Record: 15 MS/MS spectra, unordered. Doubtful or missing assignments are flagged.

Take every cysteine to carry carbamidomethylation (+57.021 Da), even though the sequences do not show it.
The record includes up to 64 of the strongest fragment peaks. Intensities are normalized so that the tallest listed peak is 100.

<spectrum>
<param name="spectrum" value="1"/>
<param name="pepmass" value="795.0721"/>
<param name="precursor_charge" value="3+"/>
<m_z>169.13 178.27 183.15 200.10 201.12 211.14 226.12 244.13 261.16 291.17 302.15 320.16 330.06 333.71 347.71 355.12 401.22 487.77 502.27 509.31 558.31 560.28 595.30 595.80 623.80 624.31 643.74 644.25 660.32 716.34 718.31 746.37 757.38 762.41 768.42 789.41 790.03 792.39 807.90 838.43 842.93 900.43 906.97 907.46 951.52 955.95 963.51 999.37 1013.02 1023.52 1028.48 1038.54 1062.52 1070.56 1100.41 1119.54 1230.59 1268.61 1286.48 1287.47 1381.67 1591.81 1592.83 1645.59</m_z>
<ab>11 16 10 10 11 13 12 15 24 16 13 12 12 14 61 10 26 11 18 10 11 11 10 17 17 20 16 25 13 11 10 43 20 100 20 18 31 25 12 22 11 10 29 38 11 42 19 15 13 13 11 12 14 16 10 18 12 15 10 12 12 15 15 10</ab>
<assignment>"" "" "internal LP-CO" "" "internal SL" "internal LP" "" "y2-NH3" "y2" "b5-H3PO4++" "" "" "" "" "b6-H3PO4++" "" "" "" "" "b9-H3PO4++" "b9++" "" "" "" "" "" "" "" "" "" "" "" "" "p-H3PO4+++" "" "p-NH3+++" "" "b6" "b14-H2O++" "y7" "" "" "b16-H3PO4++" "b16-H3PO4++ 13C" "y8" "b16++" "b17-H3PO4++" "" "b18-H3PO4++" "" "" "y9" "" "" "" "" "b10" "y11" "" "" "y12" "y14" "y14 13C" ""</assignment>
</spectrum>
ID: RQRAS(ph)LPIIDDSLSYDLVNK, probability 99%
Modified residues: phosphorylation on S5 | Intensity explained: 50% | Bond coverage: 9 of 19 | Residues whose order the peaks leave open: R1-L6, P7-I8, S14-D16, L17-V18, N19-K20

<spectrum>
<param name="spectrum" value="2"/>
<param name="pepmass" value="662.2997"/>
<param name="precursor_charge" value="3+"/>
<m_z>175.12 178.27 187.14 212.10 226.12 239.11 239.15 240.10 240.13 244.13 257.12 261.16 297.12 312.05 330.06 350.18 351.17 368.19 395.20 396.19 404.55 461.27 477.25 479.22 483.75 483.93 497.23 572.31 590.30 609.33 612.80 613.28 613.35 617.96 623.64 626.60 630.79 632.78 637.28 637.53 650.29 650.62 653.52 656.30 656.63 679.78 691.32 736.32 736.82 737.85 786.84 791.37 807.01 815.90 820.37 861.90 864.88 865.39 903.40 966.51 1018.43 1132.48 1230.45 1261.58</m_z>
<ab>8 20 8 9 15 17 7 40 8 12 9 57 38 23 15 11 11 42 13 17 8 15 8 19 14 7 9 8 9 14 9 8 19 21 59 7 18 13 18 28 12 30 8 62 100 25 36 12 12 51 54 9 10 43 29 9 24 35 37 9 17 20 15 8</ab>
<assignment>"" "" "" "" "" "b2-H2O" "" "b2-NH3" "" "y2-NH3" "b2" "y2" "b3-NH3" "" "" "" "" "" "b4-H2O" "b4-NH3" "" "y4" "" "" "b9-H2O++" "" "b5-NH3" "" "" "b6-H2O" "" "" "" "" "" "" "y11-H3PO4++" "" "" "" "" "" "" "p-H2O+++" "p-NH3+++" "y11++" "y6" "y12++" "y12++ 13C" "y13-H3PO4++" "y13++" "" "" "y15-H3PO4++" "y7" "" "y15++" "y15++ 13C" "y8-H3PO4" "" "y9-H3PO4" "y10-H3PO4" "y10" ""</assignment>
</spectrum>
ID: QQGVTIKNDT(ph)EDDSINK, probability 99%
Modified residues: phosphorylation on T10 | Intensity explained: 62% | Bond coverage: 9 of 16 | Residues whose order the peaks leave open: G3-V4, N8-T10, S14-I15, N16-K17

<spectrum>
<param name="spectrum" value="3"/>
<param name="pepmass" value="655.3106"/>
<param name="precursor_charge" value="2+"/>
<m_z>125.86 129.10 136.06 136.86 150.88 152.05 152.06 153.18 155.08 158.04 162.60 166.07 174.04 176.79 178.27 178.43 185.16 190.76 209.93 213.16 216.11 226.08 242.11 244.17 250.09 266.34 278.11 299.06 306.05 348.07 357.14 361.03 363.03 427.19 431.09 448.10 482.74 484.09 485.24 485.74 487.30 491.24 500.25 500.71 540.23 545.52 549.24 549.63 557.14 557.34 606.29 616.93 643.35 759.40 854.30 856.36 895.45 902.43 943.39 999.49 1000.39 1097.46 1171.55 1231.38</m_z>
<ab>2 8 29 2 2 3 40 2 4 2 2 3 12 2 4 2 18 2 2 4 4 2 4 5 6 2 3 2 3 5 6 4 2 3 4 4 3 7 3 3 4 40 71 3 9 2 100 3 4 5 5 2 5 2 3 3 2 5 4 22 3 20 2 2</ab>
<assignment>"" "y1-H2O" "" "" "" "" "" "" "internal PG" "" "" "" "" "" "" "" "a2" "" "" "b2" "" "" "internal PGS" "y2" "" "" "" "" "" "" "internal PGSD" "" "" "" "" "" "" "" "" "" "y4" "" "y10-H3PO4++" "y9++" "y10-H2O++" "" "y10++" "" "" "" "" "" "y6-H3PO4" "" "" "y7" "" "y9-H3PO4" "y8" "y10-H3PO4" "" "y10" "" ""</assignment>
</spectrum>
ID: LVPGSDS(ph)SSRPK, probability 60% / LVPGSDSS(ph)SRPK, probability 30%
Same sequence; the site is what is uncertain.

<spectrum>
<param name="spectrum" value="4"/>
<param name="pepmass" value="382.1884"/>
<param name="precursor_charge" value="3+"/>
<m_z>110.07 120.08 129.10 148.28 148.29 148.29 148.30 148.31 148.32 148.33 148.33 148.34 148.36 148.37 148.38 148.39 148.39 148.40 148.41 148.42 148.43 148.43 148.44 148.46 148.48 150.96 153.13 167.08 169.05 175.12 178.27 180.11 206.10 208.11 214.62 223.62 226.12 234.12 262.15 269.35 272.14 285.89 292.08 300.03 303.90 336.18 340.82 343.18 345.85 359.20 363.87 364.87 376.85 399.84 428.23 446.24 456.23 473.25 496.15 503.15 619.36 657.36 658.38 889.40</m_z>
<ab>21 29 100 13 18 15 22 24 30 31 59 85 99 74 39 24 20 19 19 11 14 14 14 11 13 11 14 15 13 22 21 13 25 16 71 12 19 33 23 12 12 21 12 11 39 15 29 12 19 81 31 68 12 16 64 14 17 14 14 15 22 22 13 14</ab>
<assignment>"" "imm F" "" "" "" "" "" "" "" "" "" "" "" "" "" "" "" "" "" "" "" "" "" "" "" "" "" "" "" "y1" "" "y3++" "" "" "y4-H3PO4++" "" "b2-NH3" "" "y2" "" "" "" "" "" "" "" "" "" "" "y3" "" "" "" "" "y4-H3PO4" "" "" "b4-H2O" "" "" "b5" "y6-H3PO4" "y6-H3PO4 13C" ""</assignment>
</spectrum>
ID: KNFTKS(ph)PSR, probability 60% / KNFT(ph)KSPSR, probability 35%
Same sequence; the site is what is uncertain.

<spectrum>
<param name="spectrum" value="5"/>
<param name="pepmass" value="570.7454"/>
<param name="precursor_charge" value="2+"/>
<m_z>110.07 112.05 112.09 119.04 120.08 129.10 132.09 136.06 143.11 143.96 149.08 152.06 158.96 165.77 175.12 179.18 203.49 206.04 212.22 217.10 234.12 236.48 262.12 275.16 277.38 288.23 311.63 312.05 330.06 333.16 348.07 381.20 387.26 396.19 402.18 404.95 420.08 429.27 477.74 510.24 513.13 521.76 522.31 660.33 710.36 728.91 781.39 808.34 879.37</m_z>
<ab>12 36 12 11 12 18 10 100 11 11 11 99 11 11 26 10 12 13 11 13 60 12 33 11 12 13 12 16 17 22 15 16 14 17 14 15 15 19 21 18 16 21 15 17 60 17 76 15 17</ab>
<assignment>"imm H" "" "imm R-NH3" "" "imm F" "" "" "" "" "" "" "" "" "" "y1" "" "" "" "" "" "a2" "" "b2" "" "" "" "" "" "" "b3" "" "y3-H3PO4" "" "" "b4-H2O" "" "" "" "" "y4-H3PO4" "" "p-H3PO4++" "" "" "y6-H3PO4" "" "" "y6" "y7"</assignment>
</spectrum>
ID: NFASLEHS(ph)R, probability 98%
Modified residues: phosphorylation on S8 | Intensity explained: 31% | Bond coverage: 3 of 8 | Residues whose order the peaks leave open: N1-F2, S4-S8

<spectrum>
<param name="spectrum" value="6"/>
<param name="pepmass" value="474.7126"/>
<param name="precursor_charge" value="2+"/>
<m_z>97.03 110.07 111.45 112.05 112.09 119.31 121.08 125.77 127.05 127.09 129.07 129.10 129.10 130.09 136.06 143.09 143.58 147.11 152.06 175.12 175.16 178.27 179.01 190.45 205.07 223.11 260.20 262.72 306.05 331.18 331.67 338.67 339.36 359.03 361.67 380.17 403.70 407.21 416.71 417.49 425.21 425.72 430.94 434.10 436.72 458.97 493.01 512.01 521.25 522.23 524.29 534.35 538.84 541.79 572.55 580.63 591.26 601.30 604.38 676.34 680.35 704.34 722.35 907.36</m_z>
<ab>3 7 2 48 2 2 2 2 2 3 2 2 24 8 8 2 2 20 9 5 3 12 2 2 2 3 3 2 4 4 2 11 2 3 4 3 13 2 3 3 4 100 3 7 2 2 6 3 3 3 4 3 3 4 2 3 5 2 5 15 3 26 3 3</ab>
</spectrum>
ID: unassigned

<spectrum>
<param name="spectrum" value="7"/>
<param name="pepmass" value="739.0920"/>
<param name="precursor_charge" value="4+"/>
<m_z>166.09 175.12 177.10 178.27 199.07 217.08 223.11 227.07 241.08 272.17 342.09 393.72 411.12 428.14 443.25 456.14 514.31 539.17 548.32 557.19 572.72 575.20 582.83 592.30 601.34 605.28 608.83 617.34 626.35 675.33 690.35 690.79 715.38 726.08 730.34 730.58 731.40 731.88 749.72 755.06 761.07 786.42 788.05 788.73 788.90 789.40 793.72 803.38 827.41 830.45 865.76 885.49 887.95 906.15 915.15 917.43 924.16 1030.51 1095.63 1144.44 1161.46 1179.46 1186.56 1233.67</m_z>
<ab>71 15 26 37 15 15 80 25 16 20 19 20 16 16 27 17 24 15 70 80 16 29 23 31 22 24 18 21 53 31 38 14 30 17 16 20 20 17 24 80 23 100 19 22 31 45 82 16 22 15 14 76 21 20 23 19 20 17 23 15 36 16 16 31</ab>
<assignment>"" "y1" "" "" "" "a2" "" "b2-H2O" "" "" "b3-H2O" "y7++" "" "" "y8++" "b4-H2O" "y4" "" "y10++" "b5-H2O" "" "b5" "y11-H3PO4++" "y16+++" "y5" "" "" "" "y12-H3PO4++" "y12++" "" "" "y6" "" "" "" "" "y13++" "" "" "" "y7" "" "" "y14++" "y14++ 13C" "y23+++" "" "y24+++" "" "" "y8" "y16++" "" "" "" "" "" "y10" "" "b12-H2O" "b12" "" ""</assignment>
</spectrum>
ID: EDDNTPAGHAGNPTNISS(ph)PIVANSPNKR, probability 95%
Modified residues: phosphorylation on S18 | Intensity explained: 53% | Bond coverage: 13 of 27 | Residues whose order the peaks leave open: E1-N4, P6-N12, P13-T14, S17-S18, P19-I20, P25-K27

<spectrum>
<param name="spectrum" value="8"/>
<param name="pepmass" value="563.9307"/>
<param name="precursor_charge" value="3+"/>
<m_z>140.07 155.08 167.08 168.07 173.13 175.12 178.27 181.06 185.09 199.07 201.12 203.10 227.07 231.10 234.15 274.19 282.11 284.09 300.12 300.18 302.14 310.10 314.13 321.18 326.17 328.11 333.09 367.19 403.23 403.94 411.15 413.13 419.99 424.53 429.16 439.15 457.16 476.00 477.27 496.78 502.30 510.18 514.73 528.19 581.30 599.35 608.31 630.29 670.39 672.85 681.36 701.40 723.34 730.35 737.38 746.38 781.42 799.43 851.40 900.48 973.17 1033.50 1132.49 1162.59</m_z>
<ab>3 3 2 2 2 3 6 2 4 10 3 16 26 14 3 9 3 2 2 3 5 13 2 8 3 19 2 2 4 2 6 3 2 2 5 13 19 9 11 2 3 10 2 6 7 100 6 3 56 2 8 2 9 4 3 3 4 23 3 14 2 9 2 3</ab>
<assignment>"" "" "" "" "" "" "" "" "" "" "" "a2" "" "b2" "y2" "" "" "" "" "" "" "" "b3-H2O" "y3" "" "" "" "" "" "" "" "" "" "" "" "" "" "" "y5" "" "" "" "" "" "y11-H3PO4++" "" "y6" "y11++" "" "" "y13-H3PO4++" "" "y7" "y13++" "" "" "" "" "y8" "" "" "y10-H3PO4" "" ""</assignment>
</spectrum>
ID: TETVKS(ph)LQDMGVSSK, probability 99%
Modified residues: phosphorylation on S6 | Intensity explained: 19% | Bond coverage: 8 of 14 | Residues whose order the peaks leave open: T1-E2, T3-V4, K5-L7, G11-V12, S14-K15

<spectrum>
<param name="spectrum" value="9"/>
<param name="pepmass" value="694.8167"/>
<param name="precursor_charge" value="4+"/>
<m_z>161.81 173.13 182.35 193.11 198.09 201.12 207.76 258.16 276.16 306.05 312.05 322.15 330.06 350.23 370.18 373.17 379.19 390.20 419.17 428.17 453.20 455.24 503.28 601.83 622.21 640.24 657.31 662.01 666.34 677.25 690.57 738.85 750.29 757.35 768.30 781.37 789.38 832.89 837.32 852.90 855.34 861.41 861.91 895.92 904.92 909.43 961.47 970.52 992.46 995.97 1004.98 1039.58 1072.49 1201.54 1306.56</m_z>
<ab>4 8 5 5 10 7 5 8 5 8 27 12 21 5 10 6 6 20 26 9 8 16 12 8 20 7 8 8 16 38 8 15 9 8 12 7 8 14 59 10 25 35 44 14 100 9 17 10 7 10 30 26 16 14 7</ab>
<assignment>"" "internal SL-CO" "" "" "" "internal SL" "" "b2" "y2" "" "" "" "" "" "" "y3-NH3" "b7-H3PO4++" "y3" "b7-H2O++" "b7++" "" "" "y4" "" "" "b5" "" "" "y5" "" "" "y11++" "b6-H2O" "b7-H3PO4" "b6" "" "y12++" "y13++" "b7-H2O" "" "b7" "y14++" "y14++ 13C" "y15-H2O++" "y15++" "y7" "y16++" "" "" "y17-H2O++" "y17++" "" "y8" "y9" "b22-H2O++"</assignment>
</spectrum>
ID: RTS(ph)QSQSLSGSTFKEYNEYINEK, probability 70% / RT(ph)SQSQSLSGSTFKEYNEYINEK, probability 15% / RTSQS(ph)QSLSGSTFKEYNEYINEK, probability 10%
Same sequence; the site is what is uncertain.

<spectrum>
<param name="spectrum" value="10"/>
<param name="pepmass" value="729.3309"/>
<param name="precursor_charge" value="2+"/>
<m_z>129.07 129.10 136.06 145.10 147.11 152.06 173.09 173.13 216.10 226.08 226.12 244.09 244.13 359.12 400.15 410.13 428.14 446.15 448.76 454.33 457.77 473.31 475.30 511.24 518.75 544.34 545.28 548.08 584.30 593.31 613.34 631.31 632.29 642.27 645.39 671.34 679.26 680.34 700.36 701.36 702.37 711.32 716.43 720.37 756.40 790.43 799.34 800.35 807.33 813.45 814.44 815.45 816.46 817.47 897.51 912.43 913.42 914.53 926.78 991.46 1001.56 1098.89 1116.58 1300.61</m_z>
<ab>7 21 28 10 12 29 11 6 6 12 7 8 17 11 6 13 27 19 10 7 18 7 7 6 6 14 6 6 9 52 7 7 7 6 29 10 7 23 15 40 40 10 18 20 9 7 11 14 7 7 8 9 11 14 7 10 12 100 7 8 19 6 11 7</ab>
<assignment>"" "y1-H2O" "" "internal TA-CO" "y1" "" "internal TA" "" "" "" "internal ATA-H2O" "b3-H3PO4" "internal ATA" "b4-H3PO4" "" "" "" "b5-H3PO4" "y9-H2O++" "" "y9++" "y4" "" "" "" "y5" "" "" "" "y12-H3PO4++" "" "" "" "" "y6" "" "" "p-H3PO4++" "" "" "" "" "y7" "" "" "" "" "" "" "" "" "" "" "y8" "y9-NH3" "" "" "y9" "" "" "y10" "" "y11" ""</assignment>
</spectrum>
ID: SSS(ph)DSPTATANLVK, probability 40% / S(ph)SSDSPTATANLVK, probability 30% / SS(ph)SDSPTATANLVK, probability 30%
Same sequence; the site is what is uncertain.

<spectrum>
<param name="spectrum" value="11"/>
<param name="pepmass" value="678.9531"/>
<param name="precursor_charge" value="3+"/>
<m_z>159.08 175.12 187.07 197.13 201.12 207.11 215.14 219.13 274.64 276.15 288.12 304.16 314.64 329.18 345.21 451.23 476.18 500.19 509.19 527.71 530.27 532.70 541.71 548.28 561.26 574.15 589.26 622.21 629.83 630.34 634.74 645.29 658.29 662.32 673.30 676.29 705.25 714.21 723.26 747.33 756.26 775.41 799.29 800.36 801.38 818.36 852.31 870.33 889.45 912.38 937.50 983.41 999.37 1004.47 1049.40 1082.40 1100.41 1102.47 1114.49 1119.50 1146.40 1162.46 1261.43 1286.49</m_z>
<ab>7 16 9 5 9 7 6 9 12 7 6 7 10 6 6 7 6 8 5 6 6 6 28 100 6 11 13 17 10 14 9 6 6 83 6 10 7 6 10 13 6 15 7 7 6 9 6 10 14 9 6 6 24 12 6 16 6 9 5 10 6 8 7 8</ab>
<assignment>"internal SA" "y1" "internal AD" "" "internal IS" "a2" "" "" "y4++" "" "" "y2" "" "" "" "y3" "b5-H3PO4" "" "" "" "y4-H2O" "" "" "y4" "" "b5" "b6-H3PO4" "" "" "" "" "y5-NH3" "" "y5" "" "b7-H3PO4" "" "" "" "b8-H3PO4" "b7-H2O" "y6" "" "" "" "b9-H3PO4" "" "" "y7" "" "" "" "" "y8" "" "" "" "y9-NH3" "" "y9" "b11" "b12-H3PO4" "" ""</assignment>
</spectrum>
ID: AYS(ph)GDISAADDNLNPFER, probability 95%
Modified residues: phosphorylation on S3 | Intensity explained: 56% | Bond coverage: 10 of 17 | Residues whose order the peaks leave open: A1-D5, I6-A9

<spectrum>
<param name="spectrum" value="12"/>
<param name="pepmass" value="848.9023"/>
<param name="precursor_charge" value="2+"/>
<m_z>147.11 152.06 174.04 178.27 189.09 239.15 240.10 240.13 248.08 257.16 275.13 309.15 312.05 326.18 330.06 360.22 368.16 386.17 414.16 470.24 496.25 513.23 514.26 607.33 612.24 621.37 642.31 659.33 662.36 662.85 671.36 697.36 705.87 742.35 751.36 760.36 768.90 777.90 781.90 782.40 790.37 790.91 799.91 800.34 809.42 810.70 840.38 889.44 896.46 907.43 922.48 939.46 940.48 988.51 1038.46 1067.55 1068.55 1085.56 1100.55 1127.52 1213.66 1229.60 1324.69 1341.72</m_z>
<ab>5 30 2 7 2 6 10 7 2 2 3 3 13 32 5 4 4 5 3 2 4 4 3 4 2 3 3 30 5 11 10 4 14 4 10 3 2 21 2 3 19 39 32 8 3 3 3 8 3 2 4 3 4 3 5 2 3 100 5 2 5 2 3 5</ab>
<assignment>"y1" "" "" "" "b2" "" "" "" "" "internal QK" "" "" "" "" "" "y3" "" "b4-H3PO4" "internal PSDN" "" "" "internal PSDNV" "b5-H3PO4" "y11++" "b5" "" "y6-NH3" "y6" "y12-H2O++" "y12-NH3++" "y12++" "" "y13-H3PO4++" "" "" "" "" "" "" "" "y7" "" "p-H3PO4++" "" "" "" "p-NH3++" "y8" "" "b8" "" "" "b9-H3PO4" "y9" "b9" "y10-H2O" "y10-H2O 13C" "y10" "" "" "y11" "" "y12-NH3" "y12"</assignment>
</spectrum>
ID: STS(ph)QKPVVMPSDNVK, probability 95%
Modified residues: phosphorylation on S3 | Intensity explained: 54% | Bond coverage: 10 of 14 | Residues whose order the peaks leave open: S1-T2, P10-D12, N13-V14

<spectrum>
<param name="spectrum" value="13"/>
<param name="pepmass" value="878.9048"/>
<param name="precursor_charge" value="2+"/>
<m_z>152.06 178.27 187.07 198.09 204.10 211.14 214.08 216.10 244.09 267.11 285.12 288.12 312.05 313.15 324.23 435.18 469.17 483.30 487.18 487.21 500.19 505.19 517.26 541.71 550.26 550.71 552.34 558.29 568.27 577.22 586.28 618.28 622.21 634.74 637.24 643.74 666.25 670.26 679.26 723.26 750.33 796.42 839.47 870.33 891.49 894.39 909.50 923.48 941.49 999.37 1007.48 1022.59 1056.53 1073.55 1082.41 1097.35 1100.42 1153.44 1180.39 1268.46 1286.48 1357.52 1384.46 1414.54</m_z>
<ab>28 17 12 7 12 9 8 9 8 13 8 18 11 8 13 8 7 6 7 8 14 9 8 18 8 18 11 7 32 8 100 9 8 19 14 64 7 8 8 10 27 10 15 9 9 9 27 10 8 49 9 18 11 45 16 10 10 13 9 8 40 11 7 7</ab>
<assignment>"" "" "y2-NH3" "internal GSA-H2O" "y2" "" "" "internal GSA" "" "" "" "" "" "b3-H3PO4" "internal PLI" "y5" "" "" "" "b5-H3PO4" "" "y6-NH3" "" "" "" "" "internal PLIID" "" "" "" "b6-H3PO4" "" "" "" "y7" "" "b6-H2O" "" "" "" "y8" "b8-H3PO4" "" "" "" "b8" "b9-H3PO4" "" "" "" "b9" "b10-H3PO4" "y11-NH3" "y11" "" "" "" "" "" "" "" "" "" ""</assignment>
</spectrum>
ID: S(ph)KDSSVPLIIDSSGSAN, probability 50% / SKDS(ph)SVPLIIDSSGSAN, probability 30% / SKDSS(ph)VPLIIDSSGSAN, probability 15%
Same sequence; the site is what is uncertain.

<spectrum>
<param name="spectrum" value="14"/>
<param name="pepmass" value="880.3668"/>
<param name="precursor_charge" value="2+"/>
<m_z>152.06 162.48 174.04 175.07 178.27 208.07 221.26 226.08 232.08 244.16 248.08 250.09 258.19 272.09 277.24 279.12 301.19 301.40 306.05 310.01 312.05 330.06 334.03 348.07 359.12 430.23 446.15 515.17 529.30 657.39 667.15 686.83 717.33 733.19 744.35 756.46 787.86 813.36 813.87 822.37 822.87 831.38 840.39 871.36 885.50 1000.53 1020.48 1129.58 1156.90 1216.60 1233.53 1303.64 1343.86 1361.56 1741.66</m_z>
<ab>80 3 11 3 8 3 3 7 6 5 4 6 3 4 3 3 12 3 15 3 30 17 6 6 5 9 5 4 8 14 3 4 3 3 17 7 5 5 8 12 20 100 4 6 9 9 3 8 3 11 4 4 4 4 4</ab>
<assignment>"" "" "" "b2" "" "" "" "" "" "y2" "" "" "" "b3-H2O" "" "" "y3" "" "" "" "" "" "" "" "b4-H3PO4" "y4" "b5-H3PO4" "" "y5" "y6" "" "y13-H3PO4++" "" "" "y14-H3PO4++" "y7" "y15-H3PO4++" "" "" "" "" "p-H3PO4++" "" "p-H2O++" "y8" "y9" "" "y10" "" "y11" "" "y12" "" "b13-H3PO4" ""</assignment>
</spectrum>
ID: SSDS(ph)SSEDEVKVEGPK, probability 95%
Modified residues: phosphorylation on S4 | Intensity explained: 46% | Bond coverage: 12 of 15 | Residues whose order the peaks leave open: D3-S4, P15-K16

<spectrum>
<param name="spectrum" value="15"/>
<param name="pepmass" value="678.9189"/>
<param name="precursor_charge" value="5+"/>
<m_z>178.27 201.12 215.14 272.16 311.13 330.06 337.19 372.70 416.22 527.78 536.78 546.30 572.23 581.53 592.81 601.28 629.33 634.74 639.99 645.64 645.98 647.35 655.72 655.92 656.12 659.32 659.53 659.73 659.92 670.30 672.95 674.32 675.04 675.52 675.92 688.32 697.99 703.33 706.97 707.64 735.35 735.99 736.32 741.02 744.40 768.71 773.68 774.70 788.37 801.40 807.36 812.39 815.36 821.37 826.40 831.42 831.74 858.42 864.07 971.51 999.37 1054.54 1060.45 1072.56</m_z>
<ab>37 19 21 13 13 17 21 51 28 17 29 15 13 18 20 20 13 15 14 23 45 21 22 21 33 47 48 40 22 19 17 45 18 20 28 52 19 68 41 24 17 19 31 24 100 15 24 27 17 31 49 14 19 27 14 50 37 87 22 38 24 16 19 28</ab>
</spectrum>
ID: unassigned

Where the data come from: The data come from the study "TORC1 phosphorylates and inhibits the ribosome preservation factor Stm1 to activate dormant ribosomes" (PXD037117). The study covers Saccharomyces cerevisiae and Homo sapiens. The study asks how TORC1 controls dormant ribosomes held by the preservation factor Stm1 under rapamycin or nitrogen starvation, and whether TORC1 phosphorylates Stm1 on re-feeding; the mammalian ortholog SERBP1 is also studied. Run on Orbitrap Fusion Lumos.